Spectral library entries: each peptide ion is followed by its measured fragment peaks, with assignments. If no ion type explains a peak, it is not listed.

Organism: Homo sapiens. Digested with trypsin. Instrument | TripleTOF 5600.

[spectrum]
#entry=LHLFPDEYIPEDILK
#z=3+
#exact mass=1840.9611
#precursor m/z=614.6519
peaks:
m/z 120.084 (61) imm. F
m/z 229.116 (41) internal-DI
m/z 251.153 (82) b2
m/z 342.129 (334) internal-PDE
m/z 357.712 (164) y6(2+)
m/z 364.234 (169) b3
m/z 488.302 (124) y4
m/z 511.297 (164) b4
m/z 564.783 (41) b9(2+)
m/z 568.292 (82) internal-PEDIL
m/z 705.355 (82) b6-18
m/z 714.396 (999) y6
m/z 731.345 (41) y12-17(2+)
m/z 852.430 (328) b7
m/z 1015.470 (420) b8
Confidence in the match: very high, 99%